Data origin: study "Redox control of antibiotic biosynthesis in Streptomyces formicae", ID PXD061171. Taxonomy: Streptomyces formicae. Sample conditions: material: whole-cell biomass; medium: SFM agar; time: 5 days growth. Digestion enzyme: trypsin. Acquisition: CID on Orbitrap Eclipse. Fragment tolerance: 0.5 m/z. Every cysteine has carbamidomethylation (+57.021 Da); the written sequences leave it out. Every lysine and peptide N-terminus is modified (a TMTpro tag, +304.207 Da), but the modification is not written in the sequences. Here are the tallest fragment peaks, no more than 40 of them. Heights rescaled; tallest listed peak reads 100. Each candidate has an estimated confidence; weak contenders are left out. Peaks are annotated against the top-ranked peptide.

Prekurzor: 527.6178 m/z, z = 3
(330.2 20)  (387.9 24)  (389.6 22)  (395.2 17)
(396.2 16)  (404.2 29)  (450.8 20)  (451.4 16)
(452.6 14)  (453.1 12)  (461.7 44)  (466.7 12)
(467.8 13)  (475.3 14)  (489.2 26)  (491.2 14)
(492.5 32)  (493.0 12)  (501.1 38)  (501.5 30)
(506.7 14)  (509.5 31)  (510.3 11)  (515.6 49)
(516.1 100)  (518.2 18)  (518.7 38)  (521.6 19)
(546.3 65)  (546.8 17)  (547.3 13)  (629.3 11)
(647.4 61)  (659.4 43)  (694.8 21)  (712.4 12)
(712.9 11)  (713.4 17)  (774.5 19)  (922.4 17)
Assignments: 404.2 (y7++ or b1+); 461.7 (y8++); 467.8 (b6++); 475.3 (b2+); 489.2 (y4+); 518.7 (y9++); 521.6 (prec-H2O+++); 546.3 (b3+); 546.8 (b8++); 629.3 (y6-H2O+); 647.4 (y6+ or b10++); 659.4 (b4+); 694.8 (b11-H2O++); 774.5 (b5+); 922.4 (y8+)
Top hit: VAAIDCGTNSIR
ID confidence: 0.99
Formula: C59[13C]7H114N18[15N]2O22S; Calculated mass: 1579.8313 Da; Mass error: +0.2 ppm; Cleavages seen: 6 of 11; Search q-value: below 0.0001; Neutral mass: 1579.832 Da; Stretches of unproven order: V1-A2, G7-T8, N9-R12